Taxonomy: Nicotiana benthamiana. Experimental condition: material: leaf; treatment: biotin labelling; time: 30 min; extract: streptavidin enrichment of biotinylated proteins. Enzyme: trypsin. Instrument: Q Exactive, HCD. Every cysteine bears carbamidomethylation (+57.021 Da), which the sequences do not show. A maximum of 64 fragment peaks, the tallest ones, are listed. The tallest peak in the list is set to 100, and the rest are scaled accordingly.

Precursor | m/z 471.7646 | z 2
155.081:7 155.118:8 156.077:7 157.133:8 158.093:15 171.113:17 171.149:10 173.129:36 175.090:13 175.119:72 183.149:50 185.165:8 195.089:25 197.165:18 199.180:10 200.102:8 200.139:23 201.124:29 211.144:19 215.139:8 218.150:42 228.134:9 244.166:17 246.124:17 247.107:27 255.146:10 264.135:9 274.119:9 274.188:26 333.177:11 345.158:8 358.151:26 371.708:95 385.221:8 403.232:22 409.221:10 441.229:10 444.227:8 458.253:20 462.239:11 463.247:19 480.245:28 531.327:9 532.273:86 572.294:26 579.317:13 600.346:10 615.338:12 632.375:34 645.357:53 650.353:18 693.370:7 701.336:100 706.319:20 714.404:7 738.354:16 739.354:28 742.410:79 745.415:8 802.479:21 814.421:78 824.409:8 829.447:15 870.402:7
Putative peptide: LSPIEEVR 99%
Modifications: none
Theoretical neutral mass: 941.5182 Da
Mass error: -3.8 ppm
Share of listed intensity explained: 36%
Bond coverage: 7 of 7
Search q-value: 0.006
Measured neutral mass: 941.515 Da
Fragment annotation:
155.081 7 unknown
155.118 8 unknown
156.077 7 unknown
157.133 8 unknown
158.093 15 y(1)-NH3
171.113 17 unknown
171.149 10 unknown
173.129 36 a(2)
175.090 13 unknown
175.119 72 y(1)
183.149 50 unknown
185.165 8 unknown
195.089 25 unknown
197.165 18 unknown
199.180 10 unknown
200.102 8 unknown
200.139 23 unknown
201.124 29 b(2)
211.144 19 unknown
215.139 8 unknown
218.150 42 unknown
228.134 9 unknown
244.166 17 unknown
246.124 17 unknown
247.107 27 unknown
255.146 10 unknown
264.135 9 unknown
274.119 9 unknown
274.188 26 y(2)
333.177 11 unknown
345.158 8 unknown
358.151 26 unknown
371.708 95 y(6)²⁺
385.221 8 y(3)-H2O
403.232 22 y(3)
409.221 10 unknown
441.229 10 unknown
444.227 8 unknown
458.253 20 unknown
462.239 11 unknown
463.247 19 unknown
480.245 28 unknown
531.327 9 unknown
532.273 86 y(4)
572.294 26 unknown
579.317 13 unknown
600.346 10 unknown
615.338 12 unknown
632.375 34 unknown
645.357 53 y(5)
650.353 18 unknown
693.370 7 unknown
701.336 100 unknown
706.319 20 unknown
714.404 7 unknown
738.354 16 unknown
739.354 28 unknown
742.410 79 y(6)
745.415 8 unknown
802.479 21 unknown
814.421 78 unknown
824.409 8 unknown
829.447 15 y(7)
870.402 7 unknown
Probable co-eluting peptide: QYAVFDAK [z=2] - y(2) 218.150, y(3) 333.177, y(4) 480.245, y(5) 579.317, y(6) 650.353